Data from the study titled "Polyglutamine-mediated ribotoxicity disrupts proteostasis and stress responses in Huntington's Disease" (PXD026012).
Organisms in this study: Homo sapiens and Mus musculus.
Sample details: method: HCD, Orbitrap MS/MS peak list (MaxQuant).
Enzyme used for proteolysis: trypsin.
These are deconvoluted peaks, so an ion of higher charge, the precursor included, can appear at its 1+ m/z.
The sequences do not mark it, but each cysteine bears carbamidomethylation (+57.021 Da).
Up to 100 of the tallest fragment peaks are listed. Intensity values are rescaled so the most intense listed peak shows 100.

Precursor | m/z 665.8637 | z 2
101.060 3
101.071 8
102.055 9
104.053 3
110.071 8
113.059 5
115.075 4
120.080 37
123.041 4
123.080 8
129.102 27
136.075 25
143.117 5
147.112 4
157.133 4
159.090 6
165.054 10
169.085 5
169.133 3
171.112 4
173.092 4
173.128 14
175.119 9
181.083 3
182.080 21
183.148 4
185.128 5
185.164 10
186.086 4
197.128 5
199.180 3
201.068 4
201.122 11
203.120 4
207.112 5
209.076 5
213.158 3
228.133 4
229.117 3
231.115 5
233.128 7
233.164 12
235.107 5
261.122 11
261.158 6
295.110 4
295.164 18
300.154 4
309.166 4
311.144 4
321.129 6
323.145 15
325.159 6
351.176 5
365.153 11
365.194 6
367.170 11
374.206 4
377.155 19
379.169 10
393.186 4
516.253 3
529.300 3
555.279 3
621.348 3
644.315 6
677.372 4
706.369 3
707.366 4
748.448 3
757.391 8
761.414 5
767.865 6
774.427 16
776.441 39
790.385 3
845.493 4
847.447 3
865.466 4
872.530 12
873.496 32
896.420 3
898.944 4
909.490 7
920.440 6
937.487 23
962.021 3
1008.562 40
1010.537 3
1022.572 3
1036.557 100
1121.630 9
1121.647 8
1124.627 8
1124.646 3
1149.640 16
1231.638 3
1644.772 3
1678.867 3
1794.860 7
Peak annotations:
182.08 y1 +Y
295.16 y2 +I
555.28 y4 +PY
1231.64 y9
197.13 b2 +VP
776.44 b6
873.50 b7 +P
1036.56 b8 +Y
1149.64 b9 +I
169.13 a2
748.45 a6
845.49 a7
1008.56 a8
1121.65 a9
374.21 internal PYI
677.37 internal PYRIF
774.43 internal PYRIFP
120.08 imm. F
136.08 imm. Y
Matches:
1. VPYRIFPYIY	confident, 99%
Elemental formula: C69H95N13O14; Monoisotopic mass: 1329.7121 Da; Error: +0.5 ppm; Share of listed intensity explained: 43%; Bond coverage: 6 of 9; Precursor neutral mass: 1329.713 Da; Order taken from the database: Y3-F6